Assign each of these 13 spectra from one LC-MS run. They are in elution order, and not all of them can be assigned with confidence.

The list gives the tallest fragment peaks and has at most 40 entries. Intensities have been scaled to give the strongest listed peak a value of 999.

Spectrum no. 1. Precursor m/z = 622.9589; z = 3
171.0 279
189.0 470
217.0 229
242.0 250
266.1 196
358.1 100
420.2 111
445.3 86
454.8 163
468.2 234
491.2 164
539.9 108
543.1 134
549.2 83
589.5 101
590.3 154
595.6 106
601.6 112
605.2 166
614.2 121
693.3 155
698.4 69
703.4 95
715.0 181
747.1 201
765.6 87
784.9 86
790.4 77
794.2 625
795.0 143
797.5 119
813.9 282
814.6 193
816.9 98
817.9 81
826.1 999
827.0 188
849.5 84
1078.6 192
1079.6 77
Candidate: SEGTSARPGSEAM(ox)VASSAR (confidence 90%)
Modifications: oxidation on M13
Molecular formula: C72H123N25O31S
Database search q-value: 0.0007
Organism: Mus musculus
Observed mass: 1865.855 Da
Ions assigned:
mz,ion
189.0,a2
217.0,b2
420.2,y4
491.2,y5
590.3,y6
703.4,y14(2+)
747.1,y15(2+)
790.4,y8-H2O
797.5,y16(2+)
826.1,y17(2+)

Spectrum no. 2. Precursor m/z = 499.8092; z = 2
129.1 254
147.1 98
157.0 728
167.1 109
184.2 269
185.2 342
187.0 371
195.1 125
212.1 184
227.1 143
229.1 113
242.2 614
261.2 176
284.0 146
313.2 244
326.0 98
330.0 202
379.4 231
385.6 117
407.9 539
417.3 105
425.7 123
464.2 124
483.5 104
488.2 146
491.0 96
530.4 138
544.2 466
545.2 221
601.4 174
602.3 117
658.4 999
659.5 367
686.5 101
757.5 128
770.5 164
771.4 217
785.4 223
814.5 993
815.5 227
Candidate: ALGVGLANRK (confidence 99%)
Modifications: none
Molecular formula: C43H79N15O12
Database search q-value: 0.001
Organism: Mus musculus
Observed mass: 997.604 Da
Ions assigned:
mz,ion
129.1,y1-H2O
147.1,y1
157.0,a2
167.1,b2-H2O
185.2,b2
242.2,b3
313.2,a4
379.4,y7(2+)
407.9,y8(2+)
417.3,y3
464.2,y9(2+)
488.2,y4
491.0,p-H2O(2+)
601.4,y5
658.4,y6
659.5,y6+i
757.5,y7
814.5,y8
815.5,y8+i

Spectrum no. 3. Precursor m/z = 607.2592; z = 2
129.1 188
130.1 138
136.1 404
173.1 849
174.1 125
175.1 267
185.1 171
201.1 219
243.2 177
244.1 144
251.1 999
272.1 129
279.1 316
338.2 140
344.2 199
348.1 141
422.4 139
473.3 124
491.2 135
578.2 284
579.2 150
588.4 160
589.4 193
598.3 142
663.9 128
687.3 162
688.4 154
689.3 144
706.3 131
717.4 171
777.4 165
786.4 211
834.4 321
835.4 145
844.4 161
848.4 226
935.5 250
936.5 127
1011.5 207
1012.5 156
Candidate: DYTGAQSFTHS (confidence 99%)
Modifications: none
Molecular formula: C52H72N14O20
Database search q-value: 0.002
Organism: Mus musculus
Observed mass: 1212.504 Da
Ions assigned:
mz,ion
136.1,imm(Y)
243.2,y2
251.1,a2
279.1,b2
344.2,y3
473.3,y4-H2O
491.2,y4
578.2,y5
598.3,p-H2O(2+)
706.3,y6
777.4,y7
834.4,y8
835.4,y8+i
935.5,y9
936.5,y9+i

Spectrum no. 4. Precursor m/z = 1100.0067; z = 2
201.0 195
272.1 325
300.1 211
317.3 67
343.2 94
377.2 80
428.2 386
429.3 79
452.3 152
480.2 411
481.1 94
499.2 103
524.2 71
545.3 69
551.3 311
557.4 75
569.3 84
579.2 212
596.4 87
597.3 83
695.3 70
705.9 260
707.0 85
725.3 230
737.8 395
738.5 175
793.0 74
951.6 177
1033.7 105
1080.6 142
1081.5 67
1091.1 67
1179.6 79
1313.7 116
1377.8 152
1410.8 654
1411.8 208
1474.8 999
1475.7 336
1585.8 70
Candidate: EPAPCVQPPTVEANAM(ox)QTGDK (confidence 90%)
Modifications: oxidation on M16
Molecular formula: C91H147N25O34S2
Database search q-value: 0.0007
Organism: Mus musculus
Observed mass: 2197.999 Da
Ions assigned:
mz,ion
377.2,b4-H2O
480.2,b5-H2O
481.1,b5-H2O+i
569.3,a6
695.3,y6
725.3,b7
737.8,y14(2+)
793.0,y15-H2O(2+)
951.6,y9
1080.6,y10
1081.5,y10+i
1091.1,p-H2O(2+)
1179.6,y11
1377.8,y13
1474.8,y14
1475.7,y14+i
1585.8,y15-NH3

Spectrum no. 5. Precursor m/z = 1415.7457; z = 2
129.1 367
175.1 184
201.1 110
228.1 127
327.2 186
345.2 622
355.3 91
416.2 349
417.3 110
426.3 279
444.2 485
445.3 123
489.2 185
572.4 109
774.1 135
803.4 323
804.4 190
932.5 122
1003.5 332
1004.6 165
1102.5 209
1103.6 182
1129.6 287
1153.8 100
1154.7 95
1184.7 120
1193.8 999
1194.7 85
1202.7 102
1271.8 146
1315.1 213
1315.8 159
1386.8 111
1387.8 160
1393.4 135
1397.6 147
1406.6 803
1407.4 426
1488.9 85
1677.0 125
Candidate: not identified
Observed mass: 2829.477 Da

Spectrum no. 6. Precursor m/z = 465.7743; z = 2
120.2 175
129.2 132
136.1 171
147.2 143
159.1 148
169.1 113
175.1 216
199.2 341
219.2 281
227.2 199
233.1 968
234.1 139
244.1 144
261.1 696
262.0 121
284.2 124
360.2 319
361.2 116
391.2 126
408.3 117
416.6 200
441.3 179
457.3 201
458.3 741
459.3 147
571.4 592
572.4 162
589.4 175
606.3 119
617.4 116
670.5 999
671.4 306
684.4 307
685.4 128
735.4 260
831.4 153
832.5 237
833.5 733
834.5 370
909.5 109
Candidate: PYVLPSVR (confidence 90%)
Modifications: none
Molecular formula: C44H71N11O11
Observed mass: 929.534 Da
Ions assigned:
mz,ion
136.1,imm(Y)
175.1,y1
233.1,a2
261.1,b2
360.2,b3
441.3,y4-NH3
458.3,y4
459.3,y4+i
571.4,y5
572.4,y5+i
670.5,y6
671.4,y6+i
833.5,y7
834.5,y7+i

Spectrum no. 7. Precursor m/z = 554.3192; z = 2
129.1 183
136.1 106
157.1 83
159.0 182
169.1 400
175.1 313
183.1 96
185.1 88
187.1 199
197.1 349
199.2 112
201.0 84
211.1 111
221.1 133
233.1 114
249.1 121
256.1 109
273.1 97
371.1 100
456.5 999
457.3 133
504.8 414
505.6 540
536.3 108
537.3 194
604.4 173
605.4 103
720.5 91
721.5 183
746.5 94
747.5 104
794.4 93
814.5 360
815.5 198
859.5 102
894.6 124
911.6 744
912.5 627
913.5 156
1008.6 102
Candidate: VPPPLPQFGR (confidence 85%)
Modifications: none
Molecular formula: C53H82N14O12
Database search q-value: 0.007
Organism: Mus musculus
Observed mass: 1106.624 Da
Ions assigned:
mz,ion
157.1,y1-H2O
169.1,a2
175.1,y1
197.1,b2
456.5,y8(2+)
504.8,y9(2+)
604.4,y5
814.5,y7
815.5,y7+i
859.5,b8-NH3
894.6,y8-NH3
911.6,y8
1008.6,y9

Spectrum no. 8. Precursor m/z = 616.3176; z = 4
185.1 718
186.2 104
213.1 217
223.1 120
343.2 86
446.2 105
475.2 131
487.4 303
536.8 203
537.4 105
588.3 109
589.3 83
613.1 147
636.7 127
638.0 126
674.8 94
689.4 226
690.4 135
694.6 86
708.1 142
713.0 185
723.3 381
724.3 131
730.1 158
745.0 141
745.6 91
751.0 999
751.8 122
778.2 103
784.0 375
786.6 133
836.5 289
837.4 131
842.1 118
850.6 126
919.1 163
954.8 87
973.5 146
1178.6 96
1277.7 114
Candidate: LVNDLAHQLAISDVHLSMENSR (confidence 99%)
Modifications: none
Molecular formula: C104H172N32O35S
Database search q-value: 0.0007
Observed mass: 2461.241 Da
Ions assigned:
mz,ion
185.1,a2
213.1,b2
446.2,b8(2+)
536.8,y9(2+)
613.1,y16(3+)
636.7,y17(3+)
638.0,y11(2+)
694.6,y12(2+)
713.0,y19(3+)
723.3,y6
724.3,y6+i
730.1,y13(2+)
745.6,b14(2+)
751.0,y20(3+)
784.0,y21(3+)
786.6,y14(2+)
836.5,y7
837.4,y7+i
850.6,y15(2+)
919.1,y16(2+)
954.8,y17(2+)
973.5,y8

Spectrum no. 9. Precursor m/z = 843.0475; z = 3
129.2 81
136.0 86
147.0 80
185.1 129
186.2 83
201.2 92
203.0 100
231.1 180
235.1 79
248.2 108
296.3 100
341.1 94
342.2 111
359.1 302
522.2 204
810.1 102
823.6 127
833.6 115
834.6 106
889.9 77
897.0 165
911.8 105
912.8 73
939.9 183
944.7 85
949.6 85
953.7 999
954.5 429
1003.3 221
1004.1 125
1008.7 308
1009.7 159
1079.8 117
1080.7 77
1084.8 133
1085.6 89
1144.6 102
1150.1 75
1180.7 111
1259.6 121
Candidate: unidentified
Observed mass: 2526.121 Da

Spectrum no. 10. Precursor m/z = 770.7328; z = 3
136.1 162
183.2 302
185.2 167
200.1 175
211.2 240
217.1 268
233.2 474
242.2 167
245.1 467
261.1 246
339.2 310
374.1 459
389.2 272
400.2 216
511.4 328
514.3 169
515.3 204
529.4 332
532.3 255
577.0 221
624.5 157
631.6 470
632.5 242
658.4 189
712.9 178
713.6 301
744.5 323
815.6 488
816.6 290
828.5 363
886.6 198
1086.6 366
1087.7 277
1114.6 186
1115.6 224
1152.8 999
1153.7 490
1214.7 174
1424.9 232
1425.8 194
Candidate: DEELSAQLPLQGDVALVQQEK (confidence 99%)
Modifications: none
Molecular formula: C99H164N26O37
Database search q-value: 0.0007
Observed mass: 2309.177 Da
Ions assigned:
mz,ion
217.1,a2
245.1,b2
374.1,b3
514.3,y4-H2O
515.3,y4-NH3 or y9(2+)
532.3,y4
631.6,y5
632.5,y5+i
712.9,y13(2+)
744.5,y6
815.6,y7
816.6,y7+i
886.6,b8
1086.6,y10
1087.7,y10+i
1214.7,y11
1424.9,y13
1425.8,y13+i

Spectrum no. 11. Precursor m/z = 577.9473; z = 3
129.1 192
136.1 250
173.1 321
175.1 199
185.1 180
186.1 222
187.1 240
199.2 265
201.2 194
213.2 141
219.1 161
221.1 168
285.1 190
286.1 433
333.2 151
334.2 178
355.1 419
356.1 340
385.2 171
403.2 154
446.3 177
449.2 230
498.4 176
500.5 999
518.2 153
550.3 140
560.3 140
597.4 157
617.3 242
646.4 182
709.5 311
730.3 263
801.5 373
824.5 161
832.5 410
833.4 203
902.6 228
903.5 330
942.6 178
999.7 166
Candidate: DSEADVLVAGEAELEGK (confidence 99%)
Modifications: none
Molecular formula: C72H118N18O31
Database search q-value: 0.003
Organism: Mus musculus
Observed mass: 1730.820 Da
Ions assigned:
mz,ion
129.1,y1-H2O
175.1,a2
185.1,b2-H2O
186.1,y2-H2O or b2-NH3
187.1,y2-NH3
333.2,y3
385.2,b4-H2O
403.2,b4
446.3,y4
518.2,b5
617.3,b6
646.4,y6
730.3,b7
832.5,y8
833.4,y8+i
903.5,y9

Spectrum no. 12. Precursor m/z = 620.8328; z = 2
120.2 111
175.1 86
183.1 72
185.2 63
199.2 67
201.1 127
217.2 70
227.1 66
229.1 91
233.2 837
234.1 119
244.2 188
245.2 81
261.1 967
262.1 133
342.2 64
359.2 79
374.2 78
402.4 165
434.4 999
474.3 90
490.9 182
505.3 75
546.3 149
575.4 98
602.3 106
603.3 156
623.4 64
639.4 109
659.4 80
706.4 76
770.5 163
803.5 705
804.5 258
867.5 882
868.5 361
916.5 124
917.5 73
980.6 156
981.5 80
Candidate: FLLPMLM(ox)GFR (confidence 80%); alternatively FLLPM(ox)LMGFR (confidence 15%)
Observed mass: 1239.651 Da
Ions assigned, taking the likeliest candidate:
mz,ion
175.1,y1
233.2,a2
244.2,b2-NH3
261.1,b2
374.2,b3
434.4,y7(2+)
490.9,y8(2+)
602.3,b5
639.4,y5
770.5,y6
867.5,y7
868.5,y7+i
980.6,y8
981.5,y8+i

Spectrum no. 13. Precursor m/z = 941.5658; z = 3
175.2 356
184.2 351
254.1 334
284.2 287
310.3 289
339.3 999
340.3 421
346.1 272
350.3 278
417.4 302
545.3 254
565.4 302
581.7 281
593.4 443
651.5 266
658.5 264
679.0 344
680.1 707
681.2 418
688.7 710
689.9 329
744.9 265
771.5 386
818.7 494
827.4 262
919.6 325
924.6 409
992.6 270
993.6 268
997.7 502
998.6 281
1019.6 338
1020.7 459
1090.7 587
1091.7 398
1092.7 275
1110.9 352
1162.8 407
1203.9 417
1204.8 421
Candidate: APVLLVSPTLLGITMLLATFLIQLER (confidence 90%)
Modifications: none
Molecular formula: C133H228N30O34S
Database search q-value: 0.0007
Organism: Mus musculus
Observed mass: 2821.676 Da
Ions assigned:
mz,ion
175.2,y1
417.4,y3
545.3,y4
581.7,b12(2+)
593.4,b6
658.5,y5
688.7,b14(2+)
744.9,b15-H2O(2+)
771.5,y6
1019.6,y8
1090.7,y9
1091.7,y9+i
1203.9,y10 or b23(2+)

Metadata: The material is from Mus musculus. Sample details: strain: C57BL/6J; material: sciatic nerve myelin fraction (pooled nerves); extract: myelin isolated by sucrose gradient ultracentrifugation. Protein digestion was performed with trypsin. These are HCD spectra acquired on Orbitrap Fusion Lumos. The fragment scans are low resolution (about ±0.5 m/z).